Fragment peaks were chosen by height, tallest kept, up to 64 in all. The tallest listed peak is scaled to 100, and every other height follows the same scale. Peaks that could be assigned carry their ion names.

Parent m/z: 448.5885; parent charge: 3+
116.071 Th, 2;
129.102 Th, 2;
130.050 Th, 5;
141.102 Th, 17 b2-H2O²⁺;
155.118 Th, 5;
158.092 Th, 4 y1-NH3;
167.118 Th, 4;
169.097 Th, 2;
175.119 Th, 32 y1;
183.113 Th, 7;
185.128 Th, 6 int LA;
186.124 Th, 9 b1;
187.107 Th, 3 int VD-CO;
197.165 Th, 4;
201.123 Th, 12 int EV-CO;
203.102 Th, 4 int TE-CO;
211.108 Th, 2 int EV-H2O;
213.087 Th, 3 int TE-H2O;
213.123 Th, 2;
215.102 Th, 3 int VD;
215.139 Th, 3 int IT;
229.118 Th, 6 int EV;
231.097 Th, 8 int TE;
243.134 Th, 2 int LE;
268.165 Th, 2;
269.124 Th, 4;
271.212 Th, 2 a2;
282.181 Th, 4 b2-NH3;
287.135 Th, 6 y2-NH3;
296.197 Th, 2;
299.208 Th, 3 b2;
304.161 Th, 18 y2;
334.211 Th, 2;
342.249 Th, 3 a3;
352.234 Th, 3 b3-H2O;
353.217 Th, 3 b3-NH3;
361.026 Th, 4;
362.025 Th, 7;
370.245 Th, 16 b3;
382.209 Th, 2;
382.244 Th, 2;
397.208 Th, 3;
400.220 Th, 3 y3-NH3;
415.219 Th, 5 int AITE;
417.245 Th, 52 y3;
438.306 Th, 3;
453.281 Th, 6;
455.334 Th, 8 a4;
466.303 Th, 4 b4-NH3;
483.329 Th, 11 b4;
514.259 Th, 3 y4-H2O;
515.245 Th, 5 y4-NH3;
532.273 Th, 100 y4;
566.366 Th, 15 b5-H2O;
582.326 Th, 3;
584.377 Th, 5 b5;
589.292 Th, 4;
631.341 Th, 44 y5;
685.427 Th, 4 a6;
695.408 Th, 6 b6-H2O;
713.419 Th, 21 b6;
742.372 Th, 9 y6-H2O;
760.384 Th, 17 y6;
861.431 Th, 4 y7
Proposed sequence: [+57.0215]-KLAITEVDLER
Chance of being right: 85%
PTMs: carbamidomethylation on the N-terminus | Molecular formula: C58H102N16O20 | Mass error: -1.5 ppm | Explained intensity: 86% | Bonds covered: 10 of 10 | Observed mass: 1342.744 Da | Order taken from the database: none

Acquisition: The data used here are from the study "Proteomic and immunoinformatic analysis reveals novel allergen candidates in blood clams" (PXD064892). Proteomic and immunoinformatic screening of two blood clam species (Anadara broughtonii and Tegillarca granosa) for novel allergen candidates. Clam proteins were separated on 2D gels, IgE-reactive spots detected with sera from shrimp-sensitized individuals were excised and identified by LC-MS/MS, and whole extracts were profiled in solution. Enzyme used for proteolysis: trypsin. Acquisition was done on Orbitrap Exploris 240.